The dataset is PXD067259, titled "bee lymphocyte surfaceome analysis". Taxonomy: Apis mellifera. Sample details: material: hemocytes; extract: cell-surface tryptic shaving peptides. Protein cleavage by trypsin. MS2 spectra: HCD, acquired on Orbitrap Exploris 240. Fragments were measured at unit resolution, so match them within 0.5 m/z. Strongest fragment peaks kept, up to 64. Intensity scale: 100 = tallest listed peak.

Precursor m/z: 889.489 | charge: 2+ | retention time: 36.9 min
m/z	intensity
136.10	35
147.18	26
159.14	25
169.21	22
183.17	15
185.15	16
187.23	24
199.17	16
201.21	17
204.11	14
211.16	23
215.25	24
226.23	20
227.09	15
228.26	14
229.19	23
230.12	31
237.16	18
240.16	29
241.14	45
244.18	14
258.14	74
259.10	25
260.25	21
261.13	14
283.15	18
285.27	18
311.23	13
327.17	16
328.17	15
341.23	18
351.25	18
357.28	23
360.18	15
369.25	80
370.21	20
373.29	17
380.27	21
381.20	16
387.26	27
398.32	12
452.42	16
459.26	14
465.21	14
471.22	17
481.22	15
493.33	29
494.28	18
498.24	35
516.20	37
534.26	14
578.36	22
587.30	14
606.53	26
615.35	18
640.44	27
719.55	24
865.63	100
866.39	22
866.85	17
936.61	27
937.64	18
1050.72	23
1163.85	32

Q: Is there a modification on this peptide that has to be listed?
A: None to report.

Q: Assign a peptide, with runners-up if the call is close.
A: EEQEVINAPGAGPLIIK (confidence 99%)

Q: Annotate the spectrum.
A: 147.18 = y1, 241.14 = b2-H2O, 260.25 = y2, 369.25 = b3-H2O, 373.29 = y3, 387.26 = b3, 498.24 = b4-H2O, 516.20 = b4, 587.30 = a5, 615.35 = b5, 640.44 = y6, 865.63 = y9, 936.61 = y10, 937.64 = y10 isotope, 1050.72 = y11, 1163.85 = y12